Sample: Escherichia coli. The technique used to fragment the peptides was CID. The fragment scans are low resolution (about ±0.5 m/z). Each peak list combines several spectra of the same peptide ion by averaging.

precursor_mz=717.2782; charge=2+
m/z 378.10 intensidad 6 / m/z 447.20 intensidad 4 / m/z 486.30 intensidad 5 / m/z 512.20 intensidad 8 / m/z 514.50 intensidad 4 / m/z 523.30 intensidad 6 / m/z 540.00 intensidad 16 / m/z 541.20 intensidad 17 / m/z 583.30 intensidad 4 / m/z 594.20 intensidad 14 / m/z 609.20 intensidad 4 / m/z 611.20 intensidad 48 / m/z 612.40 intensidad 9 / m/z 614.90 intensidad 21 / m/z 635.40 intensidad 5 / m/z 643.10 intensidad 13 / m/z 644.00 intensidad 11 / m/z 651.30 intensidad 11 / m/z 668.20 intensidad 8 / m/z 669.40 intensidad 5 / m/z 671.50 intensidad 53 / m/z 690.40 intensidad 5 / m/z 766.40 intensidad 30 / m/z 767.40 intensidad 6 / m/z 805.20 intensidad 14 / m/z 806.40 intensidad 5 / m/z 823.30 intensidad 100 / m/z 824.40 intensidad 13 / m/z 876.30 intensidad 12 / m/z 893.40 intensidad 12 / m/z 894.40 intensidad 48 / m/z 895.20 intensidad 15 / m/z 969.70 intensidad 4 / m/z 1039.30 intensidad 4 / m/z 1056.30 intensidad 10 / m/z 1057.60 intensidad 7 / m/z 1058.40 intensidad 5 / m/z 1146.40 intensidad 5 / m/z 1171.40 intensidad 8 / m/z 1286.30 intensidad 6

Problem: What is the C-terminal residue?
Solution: Glutamate [E].

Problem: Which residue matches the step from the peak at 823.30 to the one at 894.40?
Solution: gap=71.10; residue=alanine (A); residue mass=71.04

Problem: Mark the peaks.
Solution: {"y3+": 378.10, "y4+": 541.20, "y6+": 766.40, "y7+": 823.30, "y8+": 894.40, "b4+": 540.00, "b5+": 611.20, "b6+": 668.20, "b8+": 893.40, "b9+": 1056.30, "y7-H2O+": 805.20, "b4-NH3+": 523.30, "b5-NH3+": 594.20, "a4+": 512.20, "a5+": 583.30, "b6-NH3+ or y5-H2O+": 651.30, "b8-NH3+ or y8-H2O+": 876.30, "y10+ or b10+": 1171.40, "y6+ isotope": 767.40, "y7+ isotope": 824.40}

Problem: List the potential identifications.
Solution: FDNYAGPQYDDE, near certain, 99%

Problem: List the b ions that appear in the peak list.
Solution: b4, b5, b6, b8 and b9.

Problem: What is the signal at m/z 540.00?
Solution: That peak, m/z 540.00, is b4+: the first 4 residues (FDNY), charge 1+.